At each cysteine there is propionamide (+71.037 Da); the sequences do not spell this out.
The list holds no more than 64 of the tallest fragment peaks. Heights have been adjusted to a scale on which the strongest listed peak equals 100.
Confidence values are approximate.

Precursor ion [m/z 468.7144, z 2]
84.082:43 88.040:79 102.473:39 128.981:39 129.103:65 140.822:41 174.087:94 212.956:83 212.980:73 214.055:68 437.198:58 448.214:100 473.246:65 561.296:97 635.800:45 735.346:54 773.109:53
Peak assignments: y4 at 448.214 | y5 at 561.296 | y6 at 735.346 | a2 at 174.087
Possible sequences: {"NSCISGER": "90%"}
Mods: only the fixed ones | Formula: C35H61N13O15S | Calculated mass: 935.4131 Da | Precursor error: +1.2 ppm | Share of listed intensity explained: 31% | Species: Bos taurus | Precursor neutral mass: 935.414 Da | Residues whose order the peaks leave open: N1-S2, S5-R8

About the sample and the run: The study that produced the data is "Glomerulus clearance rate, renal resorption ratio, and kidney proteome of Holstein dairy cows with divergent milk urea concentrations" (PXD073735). The analysed material came from Bos taurus. Sample conditions: strain: German Holstein; material: kidney cortex and medulla; medium: total mixed ration, 15% crude protein. Protease for the digest: trypsin. The measurements were made on Q Exactive HF.